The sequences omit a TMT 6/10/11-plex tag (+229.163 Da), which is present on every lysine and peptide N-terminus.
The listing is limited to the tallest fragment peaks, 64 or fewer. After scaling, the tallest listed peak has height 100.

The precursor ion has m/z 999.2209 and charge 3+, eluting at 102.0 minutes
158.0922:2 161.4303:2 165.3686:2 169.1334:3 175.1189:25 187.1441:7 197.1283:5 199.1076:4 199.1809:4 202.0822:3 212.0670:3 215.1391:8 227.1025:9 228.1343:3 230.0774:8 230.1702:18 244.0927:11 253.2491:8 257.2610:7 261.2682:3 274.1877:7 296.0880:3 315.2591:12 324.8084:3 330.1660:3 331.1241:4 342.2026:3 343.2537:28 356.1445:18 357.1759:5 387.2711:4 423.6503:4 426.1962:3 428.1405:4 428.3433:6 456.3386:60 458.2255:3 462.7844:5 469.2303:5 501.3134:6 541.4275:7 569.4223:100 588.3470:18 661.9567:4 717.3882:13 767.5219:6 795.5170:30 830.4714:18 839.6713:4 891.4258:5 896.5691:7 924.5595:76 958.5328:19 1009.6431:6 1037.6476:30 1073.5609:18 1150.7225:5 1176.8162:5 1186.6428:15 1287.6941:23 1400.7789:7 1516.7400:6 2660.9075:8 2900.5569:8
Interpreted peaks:
* 175.1189 = y_1 +R
* 274.1877 = y_2 +V
* 387.2711 = y_3 +I
* 501.3134 = y_4 +N
* 588.3470 = y_5 +S
* 717.3882 = y_6 +E
* 830.4714 = y_7 +I
* 958.5328 = y_8 +Q
* 1073.5609 = y_9 +D
* 1186.6428 = y_10 +L
* 1287.6941 = y_11 +T
* 1400.7789 = y_12 +L
* 343.2537 = b_1 +I
* 456.3386 = b_2 +I
* 569.4223 = b_3 +L
* 795.5170 = b_5 +PE
* 924.5595 = b_6 +E
* 1037.6476 = b_7 +L
* 1150.7225 = b_8 +I
* 158.0922 = y_1-NH3
* 315.2591 = a_1
* 428.3433 = a_2
* 541.4275 = a_3
* 767.5219 = a_5
* 896.5691 = a_6
* 1009.6431 = a_7
* 187.1441 = int. TL-CO
* 197.1283 = int. TL-H2O
* 199.1076 = int. PE-CO
* 202.0822 = int. SN
* 215.1391 = int. TL
* 227.1025 = int. PE
* 228.1343 = int. NI
* 230.0774 = int. DN
* 244.0927 = int. DQ
* 330.1660 = int. DTL
* 331.1241 = int. NDT
* 342.2026 = int. LID
* 356.1445 = int. PEE
* 357.1759 = int. LDQ
* 458.2255 = int. TLDQ
* 469.2303 = int. LPEE
* 230.1702 = tag ion
Rank 1: IILPEELIDNDTLTLDQIESNIVR
Certainty: near certain
Runners-up: none
PTMs: only the fixed ones; Theoretical neutral mass: 2994.6328 Da; Precursor mass error: +2.7 ppm; Explained intensity: 88%; Bonds covered: 19 of 23; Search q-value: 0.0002; Protein match: Chorismate synthase (KIW84_064972, A0A9D5A8Z2); Position in protein: 211-234; Species: Pisum sativum; Neutral mass: 2994.641 Da; Residues whose order the peaks leave open: P4-E5, D9-T12

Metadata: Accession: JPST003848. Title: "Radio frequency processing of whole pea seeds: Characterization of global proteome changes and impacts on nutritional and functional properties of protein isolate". The biological material was derived from Lathyrus oleraceus subsp. oleraceus. Digestion of the proteins employed trypsin. Spectrometer: Q Exactive.